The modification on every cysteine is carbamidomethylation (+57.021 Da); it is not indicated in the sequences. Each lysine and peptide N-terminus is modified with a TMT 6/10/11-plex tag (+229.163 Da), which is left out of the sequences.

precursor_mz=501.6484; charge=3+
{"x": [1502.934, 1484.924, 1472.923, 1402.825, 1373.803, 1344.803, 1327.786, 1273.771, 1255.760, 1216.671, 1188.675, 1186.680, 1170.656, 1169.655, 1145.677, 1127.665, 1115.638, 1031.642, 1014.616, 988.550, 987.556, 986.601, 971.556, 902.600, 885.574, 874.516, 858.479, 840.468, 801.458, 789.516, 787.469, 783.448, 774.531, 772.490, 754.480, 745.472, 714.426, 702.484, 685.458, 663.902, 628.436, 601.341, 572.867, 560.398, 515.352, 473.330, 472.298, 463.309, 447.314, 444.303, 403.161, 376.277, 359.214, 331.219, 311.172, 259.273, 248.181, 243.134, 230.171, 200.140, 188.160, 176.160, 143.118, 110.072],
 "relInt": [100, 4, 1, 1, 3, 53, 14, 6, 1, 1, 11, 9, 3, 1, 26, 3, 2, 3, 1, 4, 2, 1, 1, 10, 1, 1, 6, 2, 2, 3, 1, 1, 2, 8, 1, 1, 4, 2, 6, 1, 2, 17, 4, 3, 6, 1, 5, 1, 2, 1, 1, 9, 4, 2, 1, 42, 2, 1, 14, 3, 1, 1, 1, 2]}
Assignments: 230.171: whole tag | 331.219: a1 | 359.214: b1 | 376.277: y1 | 444.303: a2 | 472.298: b2 | 515.352: y2-17 | 572.867: y8^2 | 601.341: b3 | 628.436: y3-17 | 685.458: y4-17 | 702.484: y4 | 714.426: b4 | 772.490: y5-17 | 783.448: b5-18 | 789.516: y5 | 801.458: b5 | 840.468: b6-18 | 858.479: b6 | 885.574: y6-17 | 902.600: y6 | 971.556: b7 | 1014.616: y7-17 | 1031.642: y7 | 1127.665: b8 | 1502.934: precursor
Possible sequences:
  EIEISGIRK - near certain, 99%
PTMs: only the fixed ones | Error: -0.0 ppm | Intensity explained: 51% | Bond coverage: 8 of 8 | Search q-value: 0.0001 | Source protein: Probable N-acetyl-LL-diaminopimelate aminotransferase (dapX, P16524) | Position in protein: 11-19

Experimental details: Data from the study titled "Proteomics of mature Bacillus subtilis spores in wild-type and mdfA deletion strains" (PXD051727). The sample under study is from Bacillus subtilis PY79. The sample: strain: PY79; material: mature spores; extract: high pH reversed-phase peptide fraction; fraction: 5. Proteins were cut into peptides with trypsin. For these measurements the instrument was Orbitrap Fusion.